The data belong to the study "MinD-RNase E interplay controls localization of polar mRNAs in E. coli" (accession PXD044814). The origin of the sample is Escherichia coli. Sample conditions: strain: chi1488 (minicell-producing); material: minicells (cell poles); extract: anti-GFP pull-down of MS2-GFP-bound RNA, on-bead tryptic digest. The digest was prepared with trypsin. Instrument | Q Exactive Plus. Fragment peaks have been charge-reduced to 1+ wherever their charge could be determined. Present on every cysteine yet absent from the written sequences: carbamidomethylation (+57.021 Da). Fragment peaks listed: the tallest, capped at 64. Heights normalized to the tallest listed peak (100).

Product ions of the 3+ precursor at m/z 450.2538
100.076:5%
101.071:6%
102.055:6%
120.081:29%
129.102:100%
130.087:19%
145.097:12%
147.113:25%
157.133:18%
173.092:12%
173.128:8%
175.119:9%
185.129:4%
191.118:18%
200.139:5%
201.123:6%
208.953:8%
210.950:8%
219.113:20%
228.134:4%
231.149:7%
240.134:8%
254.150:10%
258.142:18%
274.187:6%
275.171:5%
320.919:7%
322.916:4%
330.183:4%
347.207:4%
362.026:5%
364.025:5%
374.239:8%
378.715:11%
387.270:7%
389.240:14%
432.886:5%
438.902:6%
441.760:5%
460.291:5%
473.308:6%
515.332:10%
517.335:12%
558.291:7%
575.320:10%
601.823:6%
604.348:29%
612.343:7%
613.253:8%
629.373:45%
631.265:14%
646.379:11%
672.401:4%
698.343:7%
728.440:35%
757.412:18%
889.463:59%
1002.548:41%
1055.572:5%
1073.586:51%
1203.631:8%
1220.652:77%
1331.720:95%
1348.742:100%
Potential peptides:
- KFAIDQEKLEK (confidence 99%)
Mods: none; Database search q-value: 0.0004; Species: Escherichia coli; Neutral mass: 1347.740 Da
Labelled peaks:
100.076:5% (unassigned)
101.071:6% (immonium Q)
102.055:6% (immonium E)
120.081:29% (immonium F)
129.102:100% (y1-H2O)
130.087:19% (y1-NH3)
145.097:12% (unassigned)
147.113:25% (y1)
157.133:18% (unassigned)
173.092:12% (unassigned)
173.128:8% (unassigned)
175.119:9% (unassigned)
185.129:4% (unassigned)
191.118:18% (unassigned)
200.139:5% (unassigned)
201.123:6% (unassigned)
208.953:8% (unassigned)
210.950:8% (unassigned)
219.113:20% (unassigned)
228.134:4% (unassigned)
231.149:7% (unassigned)
240.134:8% (unassigned)
254.150:10% (unassigned)
258.142:18% (y2-H2O)
274.187:6% (unassigned)
275.171:5% (unassigned)
320.919:7% (unassigned)
322.916:4% (unassigned)
330.183:4% (b3-NH3)
347.207:4% (b3)
362.026:5% (unassigned)
364.025:5% (unassigned)
374.239:8% (unassigned)
378.715:11% (y6-H2O++)
387.270:7% (unassigned)
389.240:14% (y3)
432.886:5% (unassigned)
438.902:6% (unassigned)
441.760:5% (unassigned)
460.291:5% (b4)
473.308:6% (unassigned)
515.332:10% (unassigned)
517.335:12% (y4)
558.291:7% (b5-NH3)
575.320:10% (b5)
601.823:6% (b10++)
604.348:29% (unassigned)
612.343:7% (unassigned)
613.253:8% (unassigned)
629.373:45% (unassigned)
631.265:14% (unassigned)
646.379:11% (y5)
672.401:4% (unassigned)
698.343:7% (unassigned)
728.440:35% (unassigned)
757.412:18% (y6-NH3)
889.463:59% (y7)
1002.548:41% (y8)
1055.572:5% (unassigned)
1073.586:51% (unassigned)
1203.631:8% (y10-NH3)
1220.652:77% (y10)
1331.720:95% (unassigned)
1348.742:100% (p)